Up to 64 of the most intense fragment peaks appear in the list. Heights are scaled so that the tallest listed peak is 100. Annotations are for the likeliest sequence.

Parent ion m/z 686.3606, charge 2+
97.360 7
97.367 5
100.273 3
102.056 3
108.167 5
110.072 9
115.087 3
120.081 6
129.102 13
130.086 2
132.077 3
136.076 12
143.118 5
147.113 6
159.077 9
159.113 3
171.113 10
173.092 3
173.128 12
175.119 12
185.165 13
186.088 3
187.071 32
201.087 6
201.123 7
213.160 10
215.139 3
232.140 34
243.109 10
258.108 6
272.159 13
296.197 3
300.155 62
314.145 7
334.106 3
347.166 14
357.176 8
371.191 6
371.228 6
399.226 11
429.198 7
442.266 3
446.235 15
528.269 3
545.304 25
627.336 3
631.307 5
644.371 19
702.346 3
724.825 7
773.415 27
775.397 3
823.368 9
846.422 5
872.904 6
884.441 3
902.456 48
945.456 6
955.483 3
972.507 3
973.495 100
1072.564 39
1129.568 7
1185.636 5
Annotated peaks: y1 175.119; y2 232.140; y3 347.166; y4 446.235; y5 545.304; y6 644.371; y7 773.415; y8 902.456; y9 973.495; y10 1072.564; b2 187.071; b3 300.155; b4 399.226; y8-H2O 884.441; y9-H2O 955.483; a2 159.077; a3 272.159; a4 371.228; VA-CO internal 143.118; VA internal 171.113; AE-CO internal 173.092; IV-CO internal 185.165; AE internal 201.087; IV internal 213.160; VVN[+0.9840]G internal 371.191; VAEE internal 429.198; imm. E 102.056
Putative peptide: GEIVAEEVVVN[+0.9840]GR (99%)
Chemical formula: C58H98N16O22
Error: +1.8 ppm
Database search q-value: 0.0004
Species: Paracoccus denitrificans
Measured neutral mass: 1370.707 Da
Residues the ladder does not order: G1-E2

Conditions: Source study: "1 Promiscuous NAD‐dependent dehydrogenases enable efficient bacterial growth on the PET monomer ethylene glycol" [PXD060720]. The sample was prepared from Paracoccus denitrificans SD1. The study asks which enzymes let Paracoccus denitrificans grow on the PET monomer ethylene glycol. Label-free whole-cell proteomics compared cells grown on ethylene glycol with cells grown on glyoxylate, and also profiled laboratory-evolved strains grown on ethylene glycol. The peptides come from proteins digested with trypsin. Instrument: Orbitrap Exploris 480, HCD.